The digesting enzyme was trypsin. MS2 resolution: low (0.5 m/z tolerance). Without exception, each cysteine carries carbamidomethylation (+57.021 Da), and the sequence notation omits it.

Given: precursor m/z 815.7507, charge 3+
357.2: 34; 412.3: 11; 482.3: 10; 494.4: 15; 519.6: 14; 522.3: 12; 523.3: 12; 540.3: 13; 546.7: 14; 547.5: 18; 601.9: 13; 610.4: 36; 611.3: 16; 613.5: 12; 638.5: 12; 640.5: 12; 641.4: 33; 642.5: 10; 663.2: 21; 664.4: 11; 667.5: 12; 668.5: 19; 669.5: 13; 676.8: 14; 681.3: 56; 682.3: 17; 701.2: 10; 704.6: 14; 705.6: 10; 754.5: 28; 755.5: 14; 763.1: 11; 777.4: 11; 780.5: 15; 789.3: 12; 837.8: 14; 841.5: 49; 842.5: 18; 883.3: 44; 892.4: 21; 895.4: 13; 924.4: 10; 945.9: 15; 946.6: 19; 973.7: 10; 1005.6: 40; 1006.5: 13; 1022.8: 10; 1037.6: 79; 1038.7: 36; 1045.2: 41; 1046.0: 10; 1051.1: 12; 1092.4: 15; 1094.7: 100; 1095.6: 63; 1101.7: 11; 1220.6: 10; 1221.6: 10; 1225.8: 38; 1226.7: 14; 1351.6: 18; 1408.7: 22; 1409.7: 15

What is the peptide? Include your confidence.
  DQTHQAPGGLSQMGPVSLFHPLK [0.99]

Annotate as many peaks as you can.
357.2 (y3), 494.4 (y4), 641.4 (y5), 754.5 (y6), 841.5 (y7), 1037.6 (y9), 519.6 (y9++), 1094.7 (y10), 1225.8 (y11), 613.5 (y11++), 883.3 (y17++), 1051.1 (y20++), 1101.7 (y21++), 482.3 (b4), 610.4 (b5), 681.3 (b6), 892.4 (b9), 1005.6 (b10), 1092.4 (b11), 546.7 (b11++), 1220.6 (b12), 1351.6 (b13), 676.8 (b13++), 1408.7 (b14), 1045.2 (b20++), 973.7 (y19-H2O++), 663.2 (b6-H2O), 601.9 (b12-H2O++), 667.5 (b13-H2O++), 777.4 (y14++ or y22+++), 611.3 (b5 isotope), 642.5 (y5 isotope), 664.4 (b6-H2O isotope), 682.3 (b6 isotope), 755.5 (y6 isotope), 842.5 (y7 isotope), 1006.5 (b10 isotope), 1038.7 (y9 isotope), 1095.6 (y10 isotope), 1221.6 (b12 isotope), 1226.7 (y11 isotope), 1409.7 (b14 isotope)

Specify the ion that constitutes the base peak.
The ion at m/z 1094.7 is y10, corresponding to the last 10 residues (GPVSLFHPLK), charge 1+.

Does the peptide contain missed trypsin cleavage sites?
No missed cleavages.

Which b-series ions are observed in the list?
b4, b5, b6, b9, b10, b11, b12, b13, b14 and b20.

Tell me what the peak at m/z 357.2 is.
What appears at m/z 357.2 is y3, namely the last 3 residues (PLK), charge 1+.